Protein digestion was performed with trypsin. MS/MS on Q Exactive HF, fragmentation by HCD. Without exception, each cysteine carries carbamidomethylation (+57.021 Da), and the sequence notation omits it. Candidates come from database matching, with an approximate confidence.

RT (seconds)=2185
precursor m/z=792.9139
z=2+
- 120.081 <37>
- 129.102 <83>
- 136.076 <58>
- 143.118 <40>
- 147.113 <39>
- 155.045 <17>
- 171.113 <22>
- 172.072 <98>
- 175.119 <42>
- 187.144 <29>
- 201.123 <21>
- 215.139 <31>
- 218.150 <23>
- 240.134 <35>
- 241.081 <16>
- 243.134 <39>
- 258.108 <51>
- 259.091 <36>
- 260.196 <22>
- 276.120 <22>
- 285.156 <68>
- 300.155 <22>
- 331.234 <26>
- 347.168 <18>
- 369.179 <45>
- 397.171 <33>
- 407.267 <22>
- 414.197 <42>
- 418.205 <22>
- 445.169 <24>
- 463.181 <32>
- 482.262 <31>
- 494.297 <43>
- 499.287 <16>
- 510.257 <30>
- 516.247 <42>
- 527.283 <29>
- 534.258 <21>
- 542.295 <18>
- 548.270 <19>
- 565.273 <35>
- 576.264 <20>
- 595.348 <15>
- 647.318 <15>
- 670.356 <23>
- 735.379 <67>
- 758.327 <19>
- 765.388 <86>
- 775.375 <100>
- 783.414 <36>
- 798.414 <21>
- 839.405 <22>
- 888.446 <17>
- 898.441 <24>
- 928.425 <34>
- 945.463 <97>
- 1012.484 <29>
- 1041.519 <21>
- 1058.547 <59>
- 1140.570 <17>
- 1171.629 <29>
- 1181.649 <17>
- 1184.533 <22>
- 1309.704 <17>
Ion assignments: 276.120 y2, 888.446 y7, 945.463 y8, 1058.547 y9, 1171.629 y10, 172.072 b2, 285.156 b3, 414.197 b4, 527.283 b5, 1181.649 b11, 1309.704 b12, 258.108 y2-H2O, 259.091 y2-NH3, 758.327 y6-NH3, 928.425 y8-NH3, 1041.519 y9-NH3, 155.045 b2-NH3, 397.171 b4-NH3, 510.257 b5-NH3, 499.287 a5
Peptide: GNLELLGLKNEQQE
Probability: 99%
Monoisotopic mass: 1583.8155 Da
Precursor mass error: -1.4 ppm
Bonds covered: 8 of 13
Termini: one end was not made by the enzyme
Order not shown by the fragments: G1-N2, L8-E11, Q13-E14